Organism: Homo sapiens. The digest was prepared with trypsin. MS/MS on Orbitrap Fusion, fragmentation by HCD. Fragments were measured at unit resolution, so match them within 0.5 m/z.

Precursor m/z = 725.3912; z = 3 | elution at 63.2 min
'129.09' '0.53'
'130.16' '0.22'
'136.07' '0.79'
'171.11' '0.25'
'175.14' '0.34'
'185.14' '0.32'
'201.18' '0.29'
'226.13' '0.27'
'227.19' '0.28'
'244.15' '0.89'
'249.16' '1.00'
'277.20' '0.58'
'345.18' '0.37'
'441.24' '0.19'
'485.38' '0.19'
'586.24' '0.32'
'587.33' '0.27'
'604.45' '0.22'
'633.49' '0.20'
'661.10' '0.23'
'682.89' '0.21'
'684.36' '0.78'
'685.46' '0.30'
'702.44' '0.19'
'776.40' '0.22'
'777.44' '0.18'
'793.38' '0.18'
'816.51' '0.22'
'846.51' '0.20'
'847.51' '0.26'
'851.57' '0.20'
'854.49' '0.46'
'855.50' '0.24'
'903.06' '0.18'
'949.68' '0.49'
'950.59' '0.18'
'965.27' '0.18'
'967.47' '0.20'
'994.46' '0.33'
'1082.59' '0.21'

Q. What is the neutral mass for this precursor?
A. 2173.152 Da, from (m/z − 1.00728) × 3.

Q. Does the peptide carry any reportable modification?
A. Negative.

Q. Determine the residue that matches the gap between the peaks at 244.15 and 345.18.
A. The peaks are 101.03 apart, matching threonine (T) with residue mass 101.05.

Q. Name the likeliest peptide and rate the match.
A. YLLDKDDTKDIGLPEITPK
Posterior probability: 99%
Alternative assignments: none

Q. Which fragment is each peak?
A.
244.15 → y2
345.18 → y3
587.33 → y5
684.36 → y6
854.49 → y8
967.47 → y9
1082.59 → y10
949.68 → y17^2+
277.20 → b2
604.45 → b10^2+
661.10 → b11^2+
129.09 → y1-H2O
226.13 → y2-H2O
227.19 → y2-NH3
249.16 → a2
441.24 → y4-NH3 or b11^3+
633.49 → b5 or y17^3+
136.07 → imm Y
685.46 → y6 13C
855.50 → y8 13C